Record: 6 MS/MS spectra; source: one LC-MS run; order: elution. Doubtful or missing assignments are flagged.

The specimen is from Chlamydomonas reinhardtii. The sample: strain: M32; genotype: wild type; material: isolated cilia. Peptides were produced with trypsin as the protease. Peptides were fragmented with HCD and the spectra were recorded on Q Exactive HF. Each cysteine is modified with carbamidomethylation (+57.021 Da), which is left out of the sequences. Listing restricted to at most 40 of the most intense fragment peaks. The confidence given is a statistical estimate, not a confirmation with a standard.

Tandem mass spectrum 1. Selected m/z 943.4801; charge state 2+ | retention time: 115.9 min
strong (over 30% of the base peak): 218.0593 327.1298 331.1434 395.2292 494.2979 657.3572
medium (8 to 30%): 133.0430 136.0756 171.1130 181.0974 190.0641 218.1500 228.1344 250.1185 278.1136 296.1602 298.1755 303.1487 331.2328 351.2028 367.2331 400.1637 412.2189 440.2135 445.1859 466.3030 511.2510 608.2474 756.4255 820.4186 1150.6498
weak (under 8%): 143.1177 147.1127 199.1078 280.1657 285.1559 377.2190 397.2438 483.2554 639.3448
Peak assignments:
147.1127,y1 +K
218.1500,y2 +A
331.2328,y3 +L
657.3572,y7
756.4255,y8 +V
1150.6498,y12
218.0593,b2 +CG
331.1434,b3 +I
445.1859,b4 +N
608.2474,b5 +Y
639.3448,y7-18
133.0430,a1
190.0641,a2
303.1487,a3
143.1177,int. GI-28
171.1130,int. GI
181.0974,int. PT-18
199.1078,int. PT
228.1344,int. IN
250.1185,int. NY-28
278.1136,int. NY
280.1657,int. PTV-18
285.1559,int. GIN
296.1602,int. PPT
298.1755,int. PTV
327.1298,int. PGGD
395.2292,int. PPTV
397.2438,int. PTVV
440.2135,int. PGGDL
494.2979,int. PPTVV
511.2510,int. PGGDLA
136.0756,Imm-Y
Candidate sequences:
- CGINYQPPTVVPGGDLAK | high, 99%

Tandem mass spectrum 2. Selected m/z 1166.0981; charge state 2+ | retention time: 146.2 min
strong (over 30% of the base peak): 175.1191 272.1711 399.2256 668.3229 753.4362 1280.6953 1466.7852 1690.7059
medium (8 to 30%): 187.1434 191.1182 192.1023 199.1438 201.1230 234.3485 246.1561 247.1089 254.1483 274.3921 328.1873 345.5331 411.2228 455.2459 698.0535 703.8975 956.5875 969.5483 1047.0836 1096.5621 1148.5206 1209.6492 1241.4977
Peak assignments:
175.1191,y1 +R
753.4362,y7
1096.5621,y10 +EVD
1209.6492,y11 +L
1280.6953,y12 +A
1466.7852,y14 +SV
247.1089,b2-18
Candidate sequences:
- YTIGDSDISVALEVDGATHIVR | fairly high, 90%

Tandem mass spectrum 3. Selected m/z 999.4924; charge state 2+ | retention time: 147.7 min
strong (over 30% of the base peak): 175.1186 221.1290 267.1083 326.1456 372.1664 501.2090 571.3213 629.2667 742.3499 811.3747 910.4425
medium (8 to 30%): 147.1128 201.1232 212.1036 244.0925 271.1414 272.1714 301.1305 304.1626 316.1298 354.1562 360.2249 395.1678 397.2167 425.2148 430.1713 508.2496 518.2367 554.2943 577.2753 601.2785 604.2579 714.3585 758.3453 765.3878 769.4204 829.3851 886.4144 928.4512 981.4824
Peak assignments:
175.1186,y1 +R
272.1714,y2 +P
316.1298,b5
430.1713,b7 +GG
629.2667,b10 +GAA
Candidate sequences:
- GSGGGGGGAAAGWERERGRPR | medium, 80%

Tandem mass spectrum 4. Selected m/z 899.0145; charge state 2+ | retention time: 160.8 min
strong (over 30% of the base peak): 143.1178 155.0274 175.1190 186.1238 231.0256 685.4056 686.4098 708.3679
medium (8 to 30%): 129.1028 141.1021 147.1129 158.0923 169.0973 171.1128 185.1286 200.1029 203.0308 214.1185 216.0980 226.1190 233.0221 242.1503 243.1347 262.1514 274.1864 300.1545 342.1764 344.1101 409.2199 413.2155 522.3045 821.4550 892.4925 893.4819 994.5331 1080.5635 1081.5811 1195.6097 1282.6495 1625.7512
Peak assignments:
147.1129,y1 +K
214.1185,b2 +NV
342.1764,b3 +Q
413.2155,b4 +A
129.1028,y1-18
186.1238,a2
Candidate sequences:
- NVQALEIELQSQLALK | very low, 35%

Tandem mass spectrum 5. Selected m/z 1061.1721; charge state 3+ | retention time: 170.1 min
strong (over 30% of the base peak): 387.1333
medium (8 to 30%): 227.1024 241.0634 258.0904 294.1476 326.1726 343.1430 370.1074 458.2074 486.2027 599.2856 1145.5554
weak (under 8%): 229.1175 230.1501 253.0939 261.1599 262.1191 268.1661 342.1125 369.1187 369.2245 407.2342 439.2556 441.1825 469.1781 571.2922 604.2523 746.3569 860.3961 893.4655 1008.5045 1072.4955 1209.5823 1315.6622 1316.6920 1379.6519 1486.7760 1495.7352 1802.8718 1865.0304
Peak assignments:
294.1476,y2 +M(ox)K
407.2342,y3 +I
1072.4955,y9
1379.6519,y12 +GIH
258.0904,b2 +CP
387.1333,b3 +E
486.2027,b4 +V
599.2856,b5 +L
746.3569,b6 +F
860.3961,b7 +N
230.1501,y2-64
1008.5045,y9-64
1145.5554,y10-64
1315.6622,y12-64
1802.8718,y17-64
369.1187,b3-18
458.2074,a4
571.2922,a5
227.1024,int. PE
229.1175,int. EV
253.0939,int. HD
261.1599,int. LF
262.1191,int. FN
326.1726,int. PEV
343.1430,int. PNM
439.2556,int. PEVL
Candidate sequences:
- CPEVLFNPNMIGMEAVGIHDTTFNSIM(ox)K | fairly high, 90%

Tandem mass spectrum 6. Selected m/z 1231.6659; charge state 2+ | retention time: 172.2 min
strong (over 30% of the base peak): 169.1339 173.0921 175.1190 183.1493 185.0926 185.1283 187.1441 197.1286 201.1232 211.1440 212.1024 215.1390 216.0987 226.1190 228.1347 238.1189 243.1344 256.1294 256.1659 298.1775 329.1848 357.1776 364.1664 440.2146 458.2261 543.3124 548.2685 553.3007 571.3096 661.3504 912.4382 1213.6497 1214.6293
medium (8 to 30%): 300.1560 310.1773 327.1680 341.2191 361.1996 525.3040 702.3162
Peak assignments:
310.1773,y2 +YK
702.3162,y5 +YND
912.4382,y7 +PL
185.1283,b2 +LA
256.1659,b3 +A
Candidate sequences:
- LAALDKLEDLLLAGNPLYNDYK | low, 60%
- NILMSSGDLLPSLNNQFKSARR with an M+1 precursor | very low, 10%
Another sequence also explains some of the peaks.